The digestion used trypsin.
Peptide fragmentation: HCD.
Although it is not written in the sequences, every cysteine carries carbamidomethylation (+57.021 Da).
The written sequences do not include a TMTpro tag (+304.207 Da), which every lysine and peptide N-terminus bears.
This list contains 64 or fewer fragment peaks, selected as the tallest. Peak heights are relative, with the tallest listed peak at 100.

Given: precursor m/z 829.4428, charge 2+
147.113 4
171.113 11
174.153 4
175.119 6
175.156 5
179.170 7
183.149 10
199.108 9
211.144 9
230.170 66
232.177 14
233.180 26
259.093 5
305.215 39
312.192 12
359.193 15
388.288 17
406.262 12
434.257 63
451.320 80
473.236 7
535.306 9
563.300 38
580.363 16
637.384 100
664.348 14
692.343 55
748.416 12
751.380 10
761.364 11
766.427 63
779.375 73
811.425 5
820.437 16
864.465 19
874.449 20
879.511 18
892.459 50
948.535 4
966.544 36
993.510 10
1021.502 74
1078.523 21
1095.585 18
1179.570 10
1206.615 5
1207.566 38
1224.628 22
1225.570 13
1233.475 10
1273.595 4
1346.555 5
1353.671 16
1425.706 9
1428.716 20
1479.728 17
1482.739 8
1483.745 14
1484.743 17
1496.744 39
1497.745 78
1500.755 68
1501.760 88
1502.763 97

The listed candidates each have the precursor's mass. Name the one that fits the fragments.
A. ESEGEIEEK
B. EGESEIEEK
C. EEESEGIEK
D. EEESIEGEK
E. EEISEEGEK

Choice D (EEESIEGEK).

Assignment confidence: 0.99
What each peak is: 259.093 (int(EE)), 305.215 (intact tag), 406.262 (a1), 434.257 (b1), 451.320 (y1), 535.306 (a2), 563.300 (b2), 580.363 (y2), 637.384 (y3), 664.348 (a3), 692.343 (b3), 748.416 (y4-H2O), 751.380 (a4), 761.364 (b4-H2O), 766.427 (y4), 779.375 (b4), 820.437 (precursor-H2O++), 864.465 (a5), 874.449 (b5-H2O), 879.511 (y5), 892.459 (b5), 948.535 (y6-H2O), 966.544 (y6), 993.510 (a6), 1021.502 (b6), 1078.523 (b7), 1095.585 (y7), 1179.570 (a8), 1206.615 (y8-H2O), 1207.566 (b8), 1224.628 (y8)